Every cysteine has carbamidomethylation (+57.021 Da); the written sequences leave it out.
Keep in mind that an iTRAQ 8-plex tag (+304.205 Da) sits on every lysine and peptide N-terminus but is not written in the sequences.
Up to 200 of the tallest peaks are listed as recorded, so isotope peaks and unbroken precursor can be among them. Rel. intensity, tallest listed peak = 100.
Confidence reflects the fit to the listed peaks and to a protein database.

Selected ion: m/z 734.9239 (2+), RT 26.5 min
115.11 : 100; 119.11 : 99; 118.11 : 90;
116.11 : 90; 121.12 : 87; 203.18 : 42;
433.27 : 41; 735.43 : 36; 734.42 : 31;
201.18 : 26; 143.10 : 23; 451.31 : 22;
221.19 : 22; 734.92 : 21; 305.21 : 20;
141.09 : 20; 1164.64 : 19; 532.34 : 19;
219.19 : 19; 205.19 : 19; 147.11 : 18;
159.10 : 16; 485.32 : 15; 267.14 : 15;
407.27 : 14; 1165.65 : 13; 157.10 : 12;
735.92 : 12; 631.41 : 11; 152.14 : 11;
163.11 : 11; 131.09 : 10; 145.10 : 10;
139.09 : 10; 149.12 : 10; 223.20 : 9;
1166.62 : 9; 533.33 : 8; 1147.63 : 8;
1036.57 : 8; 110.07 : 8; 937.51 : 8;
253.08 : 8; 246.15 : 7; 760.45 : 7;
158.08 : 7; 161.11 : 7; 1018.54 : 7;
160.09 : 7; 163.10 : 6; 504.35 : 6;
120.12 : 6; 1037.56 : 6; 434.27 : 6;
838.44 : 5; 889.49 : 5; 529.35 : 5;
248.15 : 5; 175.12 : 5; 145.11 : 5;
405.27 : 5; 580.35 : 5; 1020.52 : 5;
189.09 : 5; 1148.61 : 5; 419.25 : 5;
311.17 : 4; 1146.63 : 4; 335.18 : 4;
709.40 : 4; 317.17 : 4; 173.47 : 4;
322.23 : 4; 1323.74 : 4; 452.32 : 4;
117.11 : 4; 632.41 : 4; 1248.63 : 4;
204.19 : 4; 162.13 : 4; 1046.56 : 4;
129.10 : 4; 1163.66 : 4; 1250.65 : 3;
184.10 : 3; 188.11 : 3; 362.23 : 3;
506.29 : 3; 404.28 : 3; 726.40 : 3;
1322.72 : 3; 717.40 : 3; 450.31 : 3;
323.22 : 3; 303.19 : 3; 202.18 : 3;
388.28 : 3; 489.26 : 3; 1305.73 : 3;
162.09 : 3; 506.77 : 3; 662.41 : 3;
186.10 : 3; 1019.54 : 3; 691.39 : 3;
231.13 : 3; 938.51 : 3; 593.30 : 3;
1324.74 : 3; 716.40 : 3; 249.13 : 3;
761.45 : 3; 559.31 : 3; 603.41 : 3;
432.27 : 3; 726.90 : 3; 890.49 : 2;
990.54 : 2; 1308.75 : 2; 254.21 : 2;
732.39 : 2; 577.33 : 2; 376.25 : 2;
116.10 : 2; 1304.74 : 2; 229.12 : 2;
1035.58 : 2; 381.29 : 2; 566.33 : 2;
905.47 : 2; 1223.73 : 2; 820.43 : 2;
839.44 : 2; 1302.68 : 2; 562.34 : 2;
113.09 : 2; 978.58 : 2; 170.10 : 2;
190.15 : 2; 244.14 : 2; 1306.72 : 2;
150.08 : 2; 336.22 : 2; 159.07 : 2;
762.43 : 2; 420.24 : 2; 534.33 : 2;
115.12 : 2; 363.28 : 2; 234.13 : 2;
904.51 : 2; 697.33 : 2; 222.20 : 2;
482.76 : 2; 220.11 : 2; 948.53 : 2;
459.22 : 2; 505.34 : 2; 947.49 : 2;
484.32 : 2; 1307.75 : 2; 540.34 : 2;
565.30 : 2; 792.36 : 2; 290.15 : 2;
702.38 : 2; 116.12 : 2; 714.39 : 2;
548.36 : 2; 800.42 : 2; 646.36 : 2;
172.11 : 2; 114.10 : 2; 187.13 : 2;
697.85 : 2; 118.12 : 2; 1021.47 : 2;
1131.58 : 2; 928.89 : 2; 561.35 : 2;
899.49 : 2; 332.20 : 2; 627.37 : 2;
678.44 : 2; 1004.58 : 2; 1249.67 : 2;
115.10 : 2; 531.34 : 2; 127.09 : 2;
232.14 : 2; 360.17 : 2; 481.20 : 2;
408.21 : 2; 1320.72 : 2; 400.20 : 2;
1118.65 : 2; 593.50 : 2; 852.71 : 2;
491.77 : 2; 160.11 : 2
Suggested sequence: QVVEEEK
Confidence: 0.99
Modifications: only the fixed ones
Chemical formula: C50[13C]14H109N15[15N]2O21
Mass error: -4.2 ppm
Explained intensity: 48%
Fragment matches:
115.11 reporter ion
119.11 reporter ion
118.11 reporter ion
116.11 reporter ion
121.12 reporter ion
433.27 b(1)+
735.43 precursor++ iso1
451.31 y(1)+
734.92 precursor++
532.34 b(2)+
631.41 b(3)+
1036.57 y(6)+
937.51 y(5)+
760.45 b(4)+
1018.54 b(6)+
504.35 a(2)+
120.12 reporter ion
434.27 b(1)+ iso1
838.44 y(4)+
889.49 b(5)+
405.27 a(1)+
580.35 y(2)+
709.40 y(3)+
452.32 y(1)+ iso1
117.11 reporter ion
632.41 b(3)+ iso1
726.40 precursor-NH3++
1019.54 b(6)+ iso1
691.39 y(3)-H2O+
938.51 y(5)+ iso1
603.41 a(3)+
726.90 precursor-NH3++ iso1
890.49 b(5)+ iso1
990.54 a(6)+
116.10 reporter ion
820.43 y(4)-H2O+
839.44 y(4)+ iso1
562.34 y(2)-H2O+
115.12 reporter ion
116.12 reporter ion
114.10 reporter ion
118.12 reporter ion

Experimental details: Biological source: Sus scrofa domesticus. Conditions of this sample: run type: fraction series; strain: Duroc x Landrace x Large White crossbred; material: longissimus dorsi skeletal muscle; multiplexed diets: control (1.31% lysine), lysine deficiency (0.83% lysine), lysine rescue, pooled reference; fraction: 8. The protease here was trypsin. MS2 spectra: HCD, acquired on Orbitrap Fusion.